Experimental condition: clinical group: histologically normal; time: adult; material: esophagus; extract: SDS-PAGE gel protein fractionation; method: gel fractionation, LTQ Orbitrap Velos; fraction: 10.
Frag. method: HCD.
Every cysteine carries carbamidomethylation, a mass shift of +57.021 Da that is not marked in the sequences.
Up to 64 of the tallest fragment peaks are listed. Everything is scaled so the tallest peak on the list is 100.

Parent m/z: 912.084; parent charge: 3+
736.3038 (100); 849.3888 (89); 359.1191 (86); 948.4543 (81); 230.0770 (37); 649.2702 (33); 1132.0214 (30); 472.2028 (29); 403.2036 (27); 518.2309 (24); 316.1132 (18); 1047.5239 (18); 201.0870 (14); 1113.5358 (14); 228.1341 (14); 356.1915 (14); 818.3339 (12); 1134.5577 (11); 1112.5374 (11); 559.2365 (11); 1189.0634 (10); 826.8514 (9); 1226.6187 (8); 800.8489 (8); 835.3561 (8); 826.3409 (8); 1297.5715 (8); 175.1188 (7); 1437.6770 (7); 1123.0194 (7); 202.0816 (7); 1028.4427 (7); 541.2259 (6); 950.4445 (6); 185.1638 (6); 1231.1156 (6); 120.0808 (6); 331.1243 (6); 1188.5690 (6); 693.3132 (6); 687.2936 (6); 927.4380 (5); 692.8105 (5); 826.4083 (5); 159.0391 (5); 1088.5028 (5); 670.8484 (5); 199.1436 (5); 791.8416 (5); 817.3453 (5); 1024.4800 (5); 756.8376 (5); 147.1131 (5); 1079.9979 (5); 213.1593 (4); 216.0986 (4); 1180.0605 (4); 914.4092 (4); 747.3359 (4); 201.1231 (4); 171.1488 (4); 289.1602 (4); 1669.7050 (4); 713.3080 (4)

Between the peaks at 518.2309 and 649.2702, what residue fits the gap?
Peak-to-peak difference 131.0393; matches methionine (M), residue mass 131.0405.

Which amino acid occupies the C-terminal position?
Arginine, written R.

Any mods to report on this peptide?
Yes, it bears carbamylation on the N-terminus.

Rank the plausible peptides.
(+43.01)-DAELSQMQTHISDTSVVLSMDNNR
Estimated confidence: 99%

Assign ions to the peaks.
159.0391,b1
171.1488,int VV-CO
175.1188,y1
185.1638,int VL-CO
199.1436,int VV
201.0870,int AE
201.1231,int LS
202.0816,a2
213.1593,int VL
216.0986,int SQ
230.0770,b2
289.1602,y2
331.1243,a3
359.1191,b3
403.2036,y3
472.2028,b4
518.2309,y4
541.2259,b5-H2O
559.2365,b5
649.2702,y5
687.2936,b6
692.8105,b12 2+
693.3132,b12 2+ isotope
736.3038,y6
791.8416,b14-H2O 2+
800.8489,b14 2+
818.3339,b7
835.3561,b15-H2O 2+
849.3888,y7
948.4543,y8
950.4445,y17-NH3 2+
1024.4800,y18 2+
1047.5239,y9
1079.9979,y19-NH3 2+
1088.5028,y19 2+
1123.0194,y20-H2O 2+
1132.0214,y20 2+
1134.5577,y10
1180.0605,y21-NH3 2+
1188.5690,y21 2+
1189.0634,y21 2+ isotope
1297.5715,b11
1669.7050,b15-H2O

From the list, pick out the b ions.
b1, b2, b3, b4, b5, b6, b7, b11, b12 and b14.

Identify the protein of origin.
Keratin, type II cytoskeletal 6A (KRT6A, P02538), residues 303 to 326 (other genes whose proteins hold it: 2).